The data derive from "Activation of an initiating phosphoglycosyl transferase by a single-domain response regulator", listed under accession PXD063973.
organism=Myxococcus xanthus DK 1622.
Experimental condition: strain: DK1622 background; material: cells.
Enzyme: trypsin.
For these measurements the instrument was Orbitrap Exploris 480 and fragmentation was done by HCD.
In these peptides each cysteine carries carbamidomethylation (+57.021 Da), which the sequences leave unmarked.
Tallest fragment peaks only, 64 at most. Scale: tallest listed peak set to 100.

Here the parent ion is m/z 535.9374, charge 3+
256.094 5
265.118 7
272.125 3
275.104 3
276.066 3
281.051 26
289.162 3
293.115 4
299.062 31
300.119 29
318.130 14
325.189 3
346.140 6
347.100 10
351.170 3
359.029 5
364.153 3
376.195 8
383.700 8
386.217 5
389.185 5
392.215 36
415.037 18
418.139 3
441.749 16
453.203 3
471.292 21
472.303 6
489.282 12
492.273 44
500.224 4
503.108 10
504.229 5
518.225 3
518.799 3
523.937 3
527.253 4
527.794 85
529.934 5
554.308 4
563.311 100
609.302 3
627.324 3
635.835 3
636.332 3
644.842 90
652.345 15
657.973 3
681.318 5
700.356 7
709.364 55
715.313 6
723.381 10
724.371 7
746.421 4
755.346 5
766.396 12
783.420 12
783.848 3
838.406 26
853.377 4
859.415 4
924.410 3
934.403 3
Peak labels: 265.118 = internal-EY-CO; 275.104 = internal-EY-H2O; 289.162 = y3; 293.115 = internal-EY; 300.119 = b3-H2O; 318.130 = b3; 346.140 = internal-EYA-H2O; 364.153 = internal-EYA; 383.700 = y8-NH3^2+; 386.217 = y4; 392.215 = y8^2+; 441.749 = y9^2+; 492.273 = y10^2+; 527.794 = y11^2+; 529.934 = precursor-H2O^3+; 554.308 = y12-H2O^2+; 563.311 = y12^2+; 635.835 = y13-H2O^2+; 636.332 = y13-NH3^2+; 644.842 = y13^2+; 700.356 = y14-H2O^2+; 709.364 = y14^2+; 766.396 = y8-NH3; 783.420 = y8
Possible identities: {"STEYAATVPSGRPGGR": "99%"}
Mods: none
Formula: C67H108N22O24
Calculated mass: 1604.7907 Da
Mass error: -0.2 ppm
Share of listed intensity explained: 65%
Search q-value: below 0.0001
Protein match: Serine/threonine-protein kinase pkn6 (pkn6, P54738)
Location: 467-482
Species: Myxococcus xanthus
Probably co-isolated: ACDAYLSGGR, charge 2, m/z 535.24; its peaks: 347.100 = b3; 376.195 = y4; 418.139 = b4; 489.282 = y5; 652.345 = y6; 723.381 = y7; 838.406 = y8